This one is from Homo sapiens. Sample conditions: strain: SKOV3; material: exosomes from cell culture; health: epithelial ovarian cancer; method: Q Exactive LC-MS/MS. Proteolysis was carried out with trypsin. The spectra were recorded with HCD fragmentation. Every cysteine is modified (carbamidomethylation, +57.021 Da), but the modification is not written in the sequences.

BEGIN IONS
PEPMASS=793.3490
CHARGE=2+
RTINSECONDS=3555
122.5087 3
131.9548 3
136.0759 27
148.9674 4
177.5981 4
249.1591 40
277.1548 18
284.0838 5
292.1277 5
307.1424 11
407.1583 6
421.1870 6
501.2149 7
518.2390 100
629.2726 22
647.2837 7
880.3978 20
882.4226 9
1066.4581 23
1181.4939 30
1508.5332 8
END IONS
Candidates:
- IYQN[Deamidated]GESFQPNCK - 99%
Modified residues: deamidation on N4 | Precursor mass error: -2.8 ppm | Bonds covered: 7 of 12 | Protein: CCN family member 1 (CCN1, O00622) | Taxon: Homo sapiens | Observed mass: 1584.683 Da | Order taken from the database: I1-Y2, G5-E6, S7-Q9, C12-K13
Interpreted peaks: 136.0759 = imm. Y, 249.1591 = a2, 277.1548 = b2, 292.1277 = internal YQ, 307.1424 = y2, 407.1583 = internal YQN[Deamidated], 421.1870 = y3, 501.2149 = y4-NH3, 518.2390 = y4, 629.2726 = y5-NH3, 880.3978 = y7, 1066.4581 = y9, 1181.4939 = y10